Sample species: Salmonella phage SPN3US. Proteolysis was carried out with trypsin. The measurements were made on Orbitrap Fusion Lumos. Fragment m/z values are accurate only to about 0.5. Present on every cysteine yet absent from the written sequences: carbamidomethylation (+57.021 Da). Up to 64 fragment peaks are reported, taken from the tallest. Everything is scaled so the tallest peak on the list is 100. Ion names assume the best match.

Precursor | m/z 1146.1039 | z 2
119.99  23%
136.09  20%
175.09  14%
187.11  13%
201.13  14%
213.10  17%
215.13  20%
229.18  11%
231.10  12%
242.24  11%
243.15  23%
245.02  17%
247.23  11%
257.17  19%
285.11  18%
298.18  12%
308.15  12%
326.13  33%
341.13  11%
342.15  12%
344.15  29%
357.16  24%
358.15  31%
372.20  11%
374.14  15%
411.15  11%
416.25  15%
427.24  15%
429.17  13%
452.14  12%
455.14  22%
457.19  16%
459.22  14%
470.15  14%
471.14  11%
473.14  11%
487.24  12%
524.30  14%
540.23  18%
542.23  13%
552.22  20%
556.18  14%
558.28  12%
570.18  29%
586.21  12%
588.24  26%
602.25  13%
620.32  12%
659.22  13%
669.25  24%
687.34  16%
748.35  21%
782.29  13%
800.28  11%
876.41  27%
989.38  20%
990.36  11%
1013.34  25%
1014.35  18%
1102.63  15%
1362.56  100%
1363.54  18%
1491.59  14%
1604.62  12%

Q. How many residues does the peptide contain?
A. 19 amino acid residues.

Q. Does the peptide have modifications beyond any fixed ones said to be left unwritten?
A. The answer is no.

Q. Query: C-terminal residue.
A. Arginine (R)

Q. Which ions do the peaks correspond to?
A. y1 (175.09) | y3 (416.25) | y5 (620.32) | y6 (748.35) | y7 (876.41) | y8 (989.38) | y9 (1102.63) | y11 (1362.56) | b2 (231.10) | b3 (344.15) | b4 (473.14) | b5 (588.24) | b6 (687.34) | b7 (800.28) | y2-H2O (285.11) | y5-H2O (602.25) | b2-H2O (213.10) | b3-H2O (326.13) | b4-H2O (455.14) | b5-H2O (570.18) | b6-H2O (669.25) | b7-H2O (782.29) | a6 (659.22) | imm F (119.99) | imm Y (136.09) | y8 isotope (990.36) | y11 isotope (1363.54)

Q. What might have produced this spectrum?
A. ETIEDVLEPYLIQQGFLQR
Conf.: very high